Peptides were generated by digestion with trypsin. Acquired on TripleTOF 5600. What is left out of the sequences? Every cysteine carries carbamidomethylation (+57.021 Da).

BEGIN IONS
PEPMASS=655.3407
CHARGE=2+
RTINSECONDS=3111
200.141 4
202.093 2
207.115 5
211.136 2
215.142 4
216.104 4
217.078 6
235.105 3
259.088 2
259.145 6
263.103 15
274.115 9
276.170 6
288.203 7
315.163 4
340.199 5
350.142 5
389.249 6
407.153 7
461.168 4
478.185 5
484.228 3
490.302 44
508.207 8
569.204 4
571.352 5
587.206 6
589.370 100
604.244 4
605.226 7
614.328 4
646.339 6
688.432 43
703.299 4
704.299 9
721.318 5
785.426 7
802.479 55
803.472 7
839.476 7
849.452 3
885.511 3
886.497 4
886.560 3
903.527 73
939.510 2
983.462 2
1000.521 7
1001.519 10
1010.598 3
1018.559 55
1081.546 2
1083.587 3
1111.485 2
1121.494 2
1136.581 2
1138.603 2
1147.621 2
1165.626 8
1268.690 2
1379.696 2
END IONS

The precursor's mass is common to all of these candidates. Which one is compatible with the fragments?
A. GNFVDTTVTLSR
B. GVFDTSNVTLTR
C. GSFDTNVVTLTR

GSFDTNVVTLTR (C).

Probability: 0.99
Identified fragments: y2-NH3+ 259.145, internal FD 263.103, b3-H2O+ 274.115, y2+ 276.170, y3+ 389.249, b4+ 407.153, y4+ 490.302, b5+ 508.207, y5-H2O+ 571.352, y5+ 589.370, b6-H2O+ 604.244, b6-NH3+ 605.226, p-H2O++ 646.339, y6+ 688.432, b7-H2O+ 703.299, b7-NH3+ 704.299, b7+ 721.318, y7+ 802.479, y8-H2O+ 885.511, y8-NH3+ 886.497, y8+ 903.527, y9-NH3+ 1001.519, y9+ 1018.559, y10-H2O+ 1147.621, y10+ 1165.626